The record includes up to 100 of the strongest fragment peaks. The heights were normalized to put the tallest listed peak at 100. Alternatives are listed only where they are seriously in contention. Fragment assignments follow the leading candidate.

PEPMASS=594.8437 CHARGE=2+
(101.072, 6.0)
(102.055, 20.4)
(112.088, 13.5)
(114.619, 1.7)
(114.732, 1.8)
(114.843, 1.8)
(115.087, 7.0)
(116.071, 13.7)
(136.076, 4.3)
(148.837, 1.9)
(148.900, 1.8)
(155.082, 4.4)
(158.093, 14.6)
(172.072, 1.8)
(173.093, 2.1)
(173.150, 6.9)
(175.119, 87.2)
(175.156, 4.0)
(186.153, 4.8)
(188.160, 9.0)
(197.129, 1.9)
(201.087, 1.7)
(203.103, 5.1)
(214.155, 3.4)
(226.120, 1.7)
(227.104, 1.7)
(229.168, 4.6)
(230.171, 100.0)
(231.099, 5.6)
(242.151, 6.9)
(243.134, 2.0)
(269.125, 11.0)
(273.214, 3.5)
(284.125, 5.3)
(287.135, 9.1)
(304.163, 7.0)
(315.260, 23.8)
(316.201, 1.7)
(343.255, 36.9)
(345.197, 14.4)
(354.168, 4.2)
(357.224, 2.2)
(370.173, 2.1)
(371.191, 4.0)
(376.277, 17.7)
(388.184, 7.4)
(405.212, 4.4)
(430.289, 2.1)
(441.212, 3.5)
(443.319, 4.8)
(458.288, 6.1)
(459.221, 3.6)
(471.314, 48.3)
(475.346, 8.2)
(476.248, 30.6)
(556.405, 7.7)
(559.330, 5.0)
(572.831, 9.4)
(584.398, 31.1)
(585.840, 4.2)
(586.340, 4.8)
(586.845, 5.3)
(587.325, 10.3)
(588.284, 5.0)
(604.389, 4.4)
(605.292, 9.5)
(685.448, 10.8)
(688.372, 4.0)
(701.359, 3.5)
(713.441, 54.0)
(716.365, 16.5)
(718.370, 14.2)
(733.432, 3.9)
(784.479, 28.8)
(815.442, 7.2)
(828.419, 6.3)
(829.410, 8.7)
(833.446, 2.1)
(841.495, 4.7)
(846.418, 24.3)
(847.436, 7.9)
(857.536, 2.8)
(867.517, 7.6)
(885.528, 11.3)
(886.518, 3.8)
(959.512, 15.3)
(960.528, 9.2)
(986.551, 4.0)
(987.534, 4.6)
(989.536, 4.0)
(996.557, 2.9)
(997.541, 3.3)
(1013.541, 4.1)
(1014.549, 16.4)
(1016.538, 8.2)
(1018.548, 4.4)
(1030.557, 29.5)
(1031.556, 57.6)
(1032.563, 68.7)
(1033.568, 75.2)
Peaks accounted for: 101.072 imm Q, 102.055 imm E, 112.088 imm R-NH3, 155.082 internal AT-H2O, 158.093 y1-NH3, 173.093 internal AT, 175.119 y1, 201.087 internal EA, 203.103 internal TE-CO, 214.155 internal QL-CO, 230.171 intact tag, 231.099 internal TE, 242.151 internal QL, 243.134 internal LE, 287.135 y2-NH3, 304.163 y2, 315.260 a1, 343.255 b1, 371.191 internal QLE, 388.184 y3-NH3, 405.212 y3, 443.319 a2, 459.221 y4-NH3, 471.314 b2, 476.248 y4, 556.405 a3, 584.398 b3, 585.840 precursor-H2O(2+), 586.340 precursor-H2O(2+) M+1, 586.845 precursor-H2O(2+) M+2, 605.292 y5, 685.448 a4, 713.441 b4, 718.370 y6, 784.479 b5, 828.419 y7-H2O, 829.410 y7-NH3, 857.536 a6, 867.517 b6-H2O, 885.528 b6, 996.557 b7-H2O, 997.541 b7-NH3
Likeliest peptide: (tmt)-LQLEATER
Estimated confidence: confident, 99%
Chemical formula: C48[13C]4H90N13[15N]O17 | Monoisotopic mass: 1187.6713 Da | Error: +1.3 ppm | Backbone bonds with an ion: 7 of 7 | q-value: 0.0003 | From protein: Plectin (PLEC, Q15149) | Species: Homo sapiens | Order not fixed by the main ion series: none

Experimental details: Sampled organism(s): Homo sapiens. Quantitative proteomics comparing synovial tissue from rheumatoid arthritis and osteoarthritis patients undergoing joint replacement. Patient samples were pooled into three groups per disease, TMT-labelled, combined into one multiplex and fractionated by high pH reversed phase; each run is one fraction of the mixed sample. The sample: run type: fraction series; material: synovial tissue; mixed groups: rheumatoid arthritis pools and osteoarthritis pools; extract: high pH reversed-phase peptide fraction. Proteins were digested with trypsin. How were the spectra acquired? On Q Exactive, using HCD.